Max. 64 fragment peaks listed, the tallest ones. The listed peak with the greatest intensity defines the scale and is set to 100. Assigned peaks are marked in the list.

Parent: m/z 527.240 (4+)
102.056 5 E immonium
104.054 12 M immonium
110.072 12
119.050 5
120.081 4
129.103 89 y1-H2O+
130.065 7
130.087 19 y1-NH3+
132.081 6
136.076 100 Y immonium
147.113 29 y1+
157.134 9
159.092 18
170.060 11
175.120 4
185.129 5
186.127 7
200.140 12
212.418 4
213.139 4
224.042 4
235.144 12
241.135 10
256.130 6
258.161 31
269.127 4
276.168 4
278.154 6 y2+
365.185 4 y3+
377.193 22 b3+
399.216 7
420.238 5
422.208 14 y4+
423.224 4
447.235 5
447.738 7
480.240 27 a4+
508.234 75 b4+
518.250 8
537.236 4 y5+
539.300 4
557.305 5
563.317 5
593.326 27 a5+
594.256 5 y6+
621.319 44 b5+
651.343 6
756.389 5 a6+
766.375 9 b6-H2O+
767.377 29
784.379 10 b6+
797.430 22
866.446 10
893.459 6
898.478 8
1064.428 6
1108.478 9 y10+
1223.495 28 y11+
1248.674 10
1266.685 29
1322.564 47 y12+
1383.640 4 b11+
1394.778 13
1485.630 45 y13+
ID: RYGMIYVDRDNEGN(deam)GSMK 99%
Modifications: deamidation on N14 | Backbone bonds with an ion: 13 of 17 | Source protein: Aryl-phospho-beta-D-glucosidase BglA (bglA, P42973) | Protein's organism: Bacillus subtilis | Neutral mass: 2104.931 Da | Order not shown by the fragments: R1-G3, R9-N11

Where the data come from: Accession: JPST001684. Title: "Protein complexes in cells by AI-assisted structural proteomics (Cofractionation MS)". Sample origin: Bacillus subtilis subsp. subtilis str. 168. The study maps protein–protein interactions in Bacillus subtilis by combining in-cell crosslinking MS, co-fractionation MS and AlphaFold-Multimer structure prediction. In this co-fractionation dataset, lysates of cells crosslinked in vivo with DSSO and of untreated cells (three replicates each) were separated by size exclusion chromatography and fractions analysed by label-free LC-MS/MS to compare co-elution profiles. Recorded for this sample: strain: 168. The protease here was trypsin. Mass spectrometer: Q Exactive.